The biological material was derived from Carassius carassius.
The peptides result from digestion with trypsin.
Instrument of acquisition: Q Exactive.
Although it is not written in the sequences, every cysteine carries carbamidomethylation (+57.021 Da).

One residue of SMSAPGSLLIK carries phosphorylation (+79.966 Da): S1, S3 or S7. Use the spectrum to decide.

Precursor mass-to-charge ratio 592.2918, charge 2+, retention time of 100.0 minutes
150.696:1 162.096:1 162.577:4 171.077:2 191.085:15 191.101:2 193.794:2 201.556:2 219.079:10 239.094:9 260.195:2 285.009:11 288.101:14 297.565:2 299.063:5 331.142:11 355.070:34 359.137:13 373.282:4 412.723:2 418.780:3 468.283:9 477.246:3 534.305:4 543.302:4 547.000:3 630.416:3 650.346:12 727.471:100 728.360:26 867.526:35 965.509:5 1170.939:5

The site is S3, and the peptide is written SMS(+79.97)APGSLLIK. Looking at b(2) at 219.079 and y(9) at 965.509, the match is with S3, not with S1. The assignment to S3 agrees with y(6) at 630.416 and y(7) at 727.471, while the assignment to S7 does not.

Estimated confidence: 99%
Identified fragments: y(2) = 260.195 | y(3) = 373.282 | y(6) = 630.416 | y(7) = 727.471 | y(9) = 965.509 | b(2) = 219.079 | y(9)-H3PO4 = 867.526 | b(3)-H3PO4 = 288.101 | b(4)-H3PO4 = 359.137 | a(2) = 191.085 | prec-H3PO4++ = 543.302 | PGSLL internal = 468.283